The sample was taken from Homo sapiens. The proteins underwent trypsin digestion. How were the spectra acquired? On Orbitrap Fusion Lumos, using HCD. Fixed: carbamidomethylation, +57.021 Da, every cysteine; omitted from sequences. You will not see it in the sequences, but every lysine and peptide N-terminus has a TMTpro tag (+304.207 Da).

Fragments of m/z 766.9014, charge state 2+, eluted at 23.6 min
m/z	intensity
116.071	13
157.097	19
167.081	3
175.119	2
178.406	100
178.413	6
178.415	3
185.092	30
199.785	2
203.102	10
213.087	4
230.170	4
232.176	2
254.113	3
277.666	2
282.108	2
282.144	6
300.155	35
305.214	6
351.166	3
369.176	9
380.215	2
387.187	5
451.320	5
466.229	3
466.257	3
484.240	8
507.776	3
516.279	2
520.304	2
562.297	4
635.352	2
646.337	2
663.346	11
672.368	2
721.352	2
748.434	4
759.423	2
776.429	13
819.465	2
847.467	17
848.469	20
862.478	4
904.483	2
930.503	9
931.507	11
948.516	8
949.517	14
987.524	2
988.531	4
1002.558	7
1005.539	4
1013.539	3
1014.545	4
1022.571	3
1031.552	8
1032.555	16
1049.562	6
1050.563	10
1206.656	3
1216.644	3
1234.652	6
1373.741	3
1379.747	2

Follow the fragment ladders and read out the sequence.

Neutral mass 1531.788 Da (precursor m/z 766.9014, 2+).

y ions: C-terminus first, starting mass water plus a proton (19.018):
y1 116.071: +97.053 = P
y2 203.102: +87.031 = S
y3 300.155: +97.053 = P
y4 387.187: +87.032 = S
y5 484.240: +97.053 = P
Last y ion to whole peptide (MH+): 1048.56 = residues not identified by this step

b ladder (N-terminus first), start = proton (1.007):
b2 562.297: +561.290 = a gap that could be C(+57.02) + P, or E + Q, after taking off the terminal +304.21
b3 663.346: +101.049 = T
b4 776.429: +113.083 = L/I
b5 847.467: +71.038 = A
b6 948.516: +101.049 = T
b7 1049.562: +101.046 = T

Together the steps give <561.290>TLATTPSPSP, with each open stretch written as its mass. Read L as L or I.

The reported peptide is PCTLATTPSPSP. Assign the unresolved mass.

561.290: (+304.21)-PC(+57.02), 561.291 by calculation
Calculated mass 1531.788 Da; observed 1531.788 Da.

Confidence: 99%
Peak assignments:
y_1 116.07
y_2 203.10
y_3 300.16
y_4 387.19
y_5 484.24
b_2 562.30
b_3 663.35
b_4 776.43
b_5 847.47
b_6 948.52
b_7 1049.56
y_2-H2O 185.09
y_3-H2O 282.14
y_4-H2O 369.18
y_5-H2O 466.23
b_6-H2O 930.50
b_7-H2O 1031.55
a_3 635.35
a_4 748.43
cleaved tag 305.21